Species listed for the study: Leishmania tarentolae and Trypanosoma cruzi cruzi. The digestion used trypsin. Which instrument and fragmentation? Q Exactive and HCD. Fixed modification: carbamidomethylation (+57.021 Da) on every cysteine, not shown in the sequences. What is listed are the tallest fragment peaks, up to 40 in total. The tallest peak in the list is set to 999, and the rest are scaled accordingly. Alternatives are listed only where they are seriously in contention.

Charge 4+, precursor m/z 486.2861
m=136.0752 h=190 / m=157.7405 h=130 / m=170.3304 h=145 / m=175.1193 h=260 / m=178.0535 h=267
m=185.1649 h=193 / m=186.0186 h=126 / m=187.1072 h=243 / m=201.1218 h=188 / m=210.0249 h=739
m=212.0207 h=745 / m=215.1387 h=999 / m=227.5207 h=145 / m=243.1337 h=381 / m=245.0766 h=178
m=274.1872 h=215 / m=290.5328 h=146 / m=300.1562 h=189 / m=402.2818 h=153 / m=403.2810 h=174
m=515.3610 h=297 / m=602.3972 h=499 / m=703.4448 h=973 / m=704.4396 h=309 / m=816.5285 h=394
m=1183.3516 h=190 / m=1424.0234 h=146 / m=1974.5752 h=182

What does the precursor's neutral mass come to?
Mass (neutral) 1941.115 Da, computed as (m/z − 1.00728) × 4.

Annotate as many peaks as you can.
215.1387 a2+ | 703.4448 y6+ | 602.3972 y5+ | 816.5285 y7+ | 243.1337 b2+ | 515.3610 y4+ | 175.1193 y1+ | 274.1872 y2+ | 300.1562 internal IAD | 201.1218 internal SL | 245.0766 internal ED | 402.2818 y3+

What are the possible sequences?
{"LEDVKEIADILTSLKVR": "firm"}

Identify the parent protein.
Uncharacterized protein (LtaPh_3021500, A0A640KTF1, Leishmania tarentolae), residues 216 to 232.

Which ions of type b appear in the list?
b2.